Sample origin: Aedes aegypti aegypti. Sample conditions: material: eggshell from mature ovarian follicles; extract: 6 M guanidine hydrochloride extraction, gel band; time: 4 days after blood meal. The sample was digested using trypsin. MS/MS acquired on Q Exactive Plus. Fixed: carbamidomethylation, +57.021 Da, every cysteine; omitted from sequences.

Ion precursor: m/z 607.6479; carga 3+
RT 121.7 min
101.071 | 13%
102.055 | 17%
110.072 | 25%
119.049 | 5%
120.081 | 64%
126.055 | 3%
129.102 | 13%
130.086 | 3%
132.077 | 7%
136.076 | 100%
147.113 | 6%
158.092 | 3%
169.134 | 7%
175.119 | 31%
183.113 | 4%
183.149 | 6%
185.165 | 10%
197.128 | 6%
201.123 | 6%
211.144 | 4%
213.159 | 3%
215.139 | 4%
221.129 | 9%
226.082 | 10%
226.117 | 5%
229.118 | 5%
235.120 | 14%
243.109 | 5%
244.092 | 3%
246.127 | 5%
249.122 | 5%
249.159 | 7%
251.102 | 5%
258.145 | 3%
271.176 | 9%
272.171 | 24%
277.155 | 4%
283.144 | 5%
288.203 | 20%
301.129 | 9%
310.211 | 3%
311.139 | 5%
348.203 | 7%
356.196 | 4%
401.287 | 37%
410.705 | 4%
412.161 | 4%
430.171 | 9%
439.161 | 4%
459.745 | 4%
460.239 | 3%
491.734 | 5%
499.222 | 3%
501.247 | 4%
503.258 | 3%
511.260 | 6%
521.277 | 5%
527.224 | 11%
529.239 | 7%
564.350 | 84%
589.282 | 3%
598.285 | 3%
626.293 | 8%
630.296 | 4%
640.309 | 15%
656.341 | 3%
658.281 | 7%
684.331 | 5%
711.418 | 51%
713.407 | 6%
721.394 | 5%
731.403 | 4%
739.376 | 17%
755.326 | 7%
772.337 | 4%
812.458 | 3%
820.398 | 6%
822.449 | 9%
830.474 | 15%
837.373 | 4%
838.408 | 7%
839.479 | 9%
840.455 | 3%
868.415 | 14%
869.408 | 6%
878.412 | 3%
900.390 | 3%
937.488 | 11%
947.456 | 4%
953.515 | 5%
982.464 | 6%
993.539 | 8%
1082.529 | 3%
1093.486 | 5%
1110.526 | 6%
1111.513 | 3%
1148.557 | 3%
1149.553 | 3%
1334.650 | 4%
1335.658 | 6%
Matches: {"LPHYEVENQFYILR": "very high"}
Elemental formula: C86H125N21O23
Error: -2.1 ppm
Share of listed intensity explained: 69%
Bonds covered: 12 of 13
From protein: Uncharacterized protein (110678777, A0A6I8U4P4)
Location: 280-293
Organism: Aedes aegypti
Order not fixed by the main ion series: L1-P2
Fragment assignments:
y(1) +R 175.119
y(2) +L 288.203
y(3) +I 401.287
y(4) +Y 564.350
y(5) +F 711.418
y(6) +Q 839.479
y(7) +N 953.515
b(2) +LP 211.144
b(3) +H 348.203
b(4) +Y 511.260
b(5) +E 640.309
b(6) +V 739.376
b(7) +E 868.415
b(8) +N 982.464
b(8)^2 491.734
b(9) +Q 1110.526
y(1)-NH3 158.092
y(2)-NH3 271.176
y(6)-NH3 822.449
b(9)-NH3 1093.486
a(2) 183.149
a(9) 1082.529
int. EV-CO 201.123
int. EN-H2O 226.082
int. EV 229.118
int. PH 235.120
int. NQ 243.109
int. EN 244.092
int. YI-CO 249.159
int. YI 277.155
int. FY-CO 283.144
int. HY 301.129
int. FY 311.139
int. HYE-H2O 412.161
int. HYE 430.171
int. PHYE 527.224
int. HYEV 529.239
int. PHYEV 626.293
immonium Q 101.071
immonium E 102.055
immonium H 110.072
immonium F 120.081
immonium Y 136.076